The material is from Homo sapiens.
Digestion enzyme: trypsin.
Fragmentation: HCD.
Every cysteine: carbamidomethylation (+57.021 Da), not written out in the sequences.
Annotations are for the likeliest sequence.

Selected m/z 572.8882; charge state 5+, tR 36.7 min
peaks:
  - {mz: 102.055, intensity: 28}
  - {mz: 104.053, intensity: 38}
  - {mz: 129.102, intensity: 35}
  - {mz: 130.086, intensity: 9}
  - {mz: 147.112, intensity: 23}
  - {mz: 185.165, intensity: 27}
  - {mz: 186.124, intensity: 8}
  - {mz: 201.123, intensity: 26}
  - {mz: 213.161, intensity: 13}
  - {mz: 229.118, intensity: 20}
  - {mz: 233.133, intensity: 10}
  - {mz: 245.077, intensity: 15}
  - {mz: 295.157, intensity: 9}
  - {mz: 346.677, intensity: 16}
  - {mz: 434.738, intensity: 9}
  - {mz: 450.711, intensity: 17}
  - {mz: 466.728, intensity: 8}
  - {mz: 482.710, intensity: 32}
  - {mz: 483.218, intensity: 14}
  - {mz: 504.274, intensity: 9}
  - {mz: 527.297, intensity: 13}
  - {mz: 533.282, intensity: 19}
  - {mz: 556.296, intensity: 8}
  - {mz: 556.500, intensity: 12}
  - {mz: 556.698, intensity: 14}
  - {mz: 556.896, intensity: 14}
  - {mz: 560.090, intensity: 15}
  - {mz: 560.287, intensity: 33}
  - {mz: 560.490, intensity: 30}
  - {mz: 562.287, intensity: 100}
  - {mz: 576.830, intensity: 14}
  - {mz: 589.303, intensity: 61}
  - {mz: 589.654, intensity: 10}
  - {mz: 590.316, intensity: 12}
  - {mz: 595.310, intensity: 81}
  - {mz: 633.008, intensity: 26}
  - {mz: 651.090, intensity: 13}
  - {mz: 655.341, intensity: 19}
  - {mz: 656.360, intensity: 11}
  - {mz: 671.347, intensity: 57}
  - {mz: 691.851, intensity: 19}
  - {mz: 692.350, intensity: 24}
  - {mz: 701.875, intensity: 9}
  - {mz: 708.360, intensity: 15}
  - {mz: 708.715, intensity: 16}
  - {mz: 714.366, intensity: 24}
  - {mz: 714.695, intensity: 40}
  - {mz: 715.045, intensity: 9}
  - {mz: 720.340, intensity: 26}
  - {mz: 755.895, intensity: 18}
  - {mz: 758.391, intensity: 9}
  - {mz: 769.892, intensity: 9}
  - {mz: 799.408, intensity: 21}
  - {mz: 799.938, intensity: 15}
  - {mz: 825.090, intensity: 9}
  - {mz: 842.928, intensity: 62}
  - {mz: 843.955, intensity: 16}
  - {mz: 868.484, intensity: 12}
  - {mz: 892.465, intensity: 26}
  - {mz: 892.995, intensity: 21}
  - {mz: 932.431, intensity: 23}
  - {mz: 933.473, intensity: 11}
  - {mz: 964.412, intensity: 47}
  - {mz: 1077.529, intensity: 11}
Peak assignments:
y1 +K: 147.112
y5: 655.341
y7++ +NV: 434.738
y9++ +GK: 527.297
y10++ +V: 576.830
y12++ +DD: 691.851
y13++ +K: 755.895
y13+++: 504.274
y14++ +S: 799.408
y14+++: 533.282
y15++ +S: 842.928
y15+++: 562.287
y16++ +V: 892.465
y16+++: 595.310
y17+++ +L: 633.008
y18+++ +D: 671.347
y19+++ +E: 714.366
b5: 589.303
b5++: 295.157
b6 +M: 720.340
b8 +ED: 964.412
b8++: 482.710
y1-H2O: 129.102
y1-NH3: 130.086
a2: 233.133
a6: 692.350
precursor-CH4SO^5: 560.090
int LV-CO: 185.165
int GK: 186.124
int DL-CO: 201.123
int LV: 213.161
int DL: 229.118
int ED: 245.077
immonium E: 102.055
immonium M: 104.053
precursor-CH4SO^5 isotope: 560.287
precursor-CH4SO^5 2nd isotope: 560.490
y19+++ isotope: 714.695
Peptide call: M(+15.99)LKAEMEDLVSSKDDVGKNVHELEK
Estimated probability: 0.95
Competing matches: none
Elemental formula: C120H202N32O44S2
Intensity explained: 76%
Bonds covered: 14 of 24
Protein: Myosin-11 (MYH11, P35749)
Protein positions: 1508-1532
Taxon: Homo sapiens